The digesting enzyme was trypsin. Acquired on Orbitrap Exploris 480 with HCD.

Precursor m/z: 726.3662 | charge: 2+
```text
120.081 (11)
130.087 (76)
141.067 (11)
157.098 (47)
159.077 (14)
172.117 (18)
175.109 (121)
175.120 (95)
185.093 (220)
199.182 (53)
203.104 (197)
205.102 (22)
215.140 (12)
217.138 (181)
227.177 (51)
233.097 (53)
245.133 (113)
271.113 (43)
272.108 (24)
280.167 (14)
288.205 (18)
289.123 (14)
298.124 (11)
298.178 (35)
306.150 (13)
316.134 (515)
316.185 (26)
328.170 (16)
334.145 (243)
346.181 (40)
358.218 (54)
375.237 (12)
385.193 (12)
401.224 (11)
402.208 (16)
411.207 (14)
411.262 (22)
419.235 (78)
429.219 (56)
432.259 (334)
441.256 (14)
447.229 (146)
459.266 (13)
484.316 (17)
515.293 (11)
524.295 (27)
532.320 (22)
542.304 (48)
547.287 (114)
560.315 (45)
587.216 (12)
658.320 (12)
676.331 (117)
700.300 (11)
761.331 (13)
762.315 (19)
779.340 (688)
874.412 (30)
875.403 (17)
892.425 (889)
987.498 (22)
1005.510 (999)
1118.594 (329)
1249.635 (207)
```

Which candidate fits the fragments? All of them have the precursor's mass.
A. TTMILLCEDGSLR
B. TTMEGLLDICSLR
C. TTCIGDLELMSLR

(A)
Count the b and y ions that match: 15 for A, 7 for B and 5 for C.

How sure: 0.99
Ion assignments: 1005.510 -> y9+ | 892.425 -> y8+ | 779.340 -> y7+ | 316.134 -> b3-H2O+ | 432.259 -> y4+ | 1118.594 -> y10+ | 334.145 -> b3+ | 185.093 -> b2-H2O+ | 1249.635 -> y11+ | 203.104 -> b2+ | 217.138 -> internal MI-CO | 447.229 -> b4+ | 175.109 -> a2+ | 676.331 -> y6+ | 547.287 -> y5+ | 245.133 -> internal MI | 175.120 -> y1+ | 419.235 -> a4+ | 429.219 -> b4-H2O+ | 358.218 -> internal MIL | 233.097 -> internal TM | 199.182 -> internal IL-CO | 227.177 -> internal IL | 542.304 -> b5-H2O+ | 560.315 -> b5+ | 346.181 -> internal TMI | 874.412 -> y8-H2O+ | 987.498 -> y9-H2O+ | 205.102 -> internal TM-CO | 532.320 -> a5+ | 762.315 -> y7-NH3+ | 288.205 -> y2+ | 875.403 -> y8-NH3+ | 328.170 -> internal TMI-H2O | 306.150 -> a3+ | 459.266 -> internal TMIL | 761.331 -> y7-H2O+ | 658.320 -> y6-H2O+ | 375.237 -> y3+